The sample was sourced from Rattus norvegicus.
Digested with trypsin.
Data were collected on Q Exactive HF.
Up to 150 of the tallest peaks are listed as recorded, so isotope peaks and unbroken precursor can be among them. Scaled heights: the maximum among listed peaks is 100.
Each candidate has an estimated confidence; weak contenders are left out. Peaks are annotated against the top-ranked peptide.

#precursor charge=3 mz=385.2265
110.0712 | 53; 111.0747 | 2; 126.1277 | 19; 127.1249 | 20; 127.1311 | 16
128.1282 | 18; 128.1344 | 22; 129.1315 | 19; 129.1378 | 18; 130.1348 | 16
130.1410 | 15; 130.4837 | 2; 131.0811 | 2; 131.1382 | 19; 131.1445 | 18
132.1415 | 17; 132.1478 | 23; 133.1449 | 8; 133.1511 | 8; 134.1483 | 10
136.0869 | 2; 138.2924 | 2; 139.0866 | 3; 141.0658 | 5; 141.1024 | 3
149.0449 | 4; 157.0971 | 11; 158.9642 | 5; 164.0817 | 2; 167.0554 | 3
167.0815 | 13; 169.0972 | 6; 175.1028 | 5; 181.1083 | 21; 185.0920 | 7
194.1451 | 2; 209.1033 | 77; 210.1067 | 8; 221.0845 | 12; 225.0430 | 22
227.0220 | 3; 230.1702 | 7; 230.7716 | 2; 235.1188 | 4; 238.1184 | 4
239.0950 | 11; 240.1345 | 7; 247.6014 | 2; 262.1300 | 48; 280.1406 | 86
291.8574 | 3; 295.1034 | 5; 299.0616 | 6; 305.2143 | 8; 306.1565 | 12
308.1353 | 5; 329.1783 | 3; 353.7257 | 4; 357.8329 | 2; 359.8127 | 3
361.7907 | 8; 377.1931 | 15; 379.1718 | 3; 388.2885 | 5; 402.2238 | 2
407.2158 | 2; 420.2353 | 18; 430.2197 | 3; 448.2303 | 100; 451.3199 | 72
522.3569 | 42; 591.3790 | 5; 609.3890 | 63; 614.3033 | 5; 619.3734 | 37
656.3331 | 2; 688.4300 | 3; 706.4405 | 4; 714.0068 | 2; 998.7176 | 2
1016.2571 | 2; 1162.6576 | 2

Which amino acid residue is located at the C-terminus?
Lysine, i.e. K.

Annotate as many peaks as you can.
* 451.3199 = y1 +K(tmtpro)
* 522.3569 = y2 +A
* 609.3890 = y3 +S
* 706.4405 = y4 +P
* 353.7257 = y4^2
* 209.1033 = b2 +HA
* 280.1406 = b3 +A
* 377.1931 = b4 +P
* 448.2303 = b5 +A
* 591.3790 = y3-H2O
* 688.4300 = y4-H2O
* 262.1300 = b3-H2O
* 430.2197 = b5-H2O
* 614.3033 = b7-H2O
* 181.1083 = a2
* 420.2353 = a5
* 141.1024 = internal AP-CO
* 157.0971 = internal PS-CO
* 167.0815 = internal PS-H2O
* 169.0972 = internal AP
* 185.0920 = internal PS
* 240.1345 = internal AAP
* 110.0712 = Imm-H
* 305.2143 = cleaved tag
* 126.1277 = reporter ion
* 127.1249 = reporter ion
* 127.1311 = reporter ion
* 128.1282 = reporter ion
* 128.1344 = reporter ion
* 129.1315 = reporter ion
* 129.1378 = reporter ion
* 130.1348 = reporter ion
* 130.1410 = reporter ion
* 131.1382 = reporter ion
* 131.1445 = reporter ion
* 132.1415 = reporter ion
* 132.1478 = reporter ion
* 133.1449 = reporter ion
* 133.1511 = reporter ion
* 134.1483 = reporter ion
* 111.0747 = Imm-H iso1
* 210.1067 = b2 iso1

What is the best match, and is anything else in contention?
HAAPAPSAK(tmtpro) (confident)

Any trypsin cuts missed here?
Count: 0.

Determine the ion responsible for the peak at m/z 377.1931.
You are looking at b4 at m/z 377.1931, which corresponds to the first 4 residues (HAAP), charge 1+.

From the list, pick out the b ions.
b2, b3, b4 and b5.

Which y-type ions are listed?
y1, y2, y3 and y4.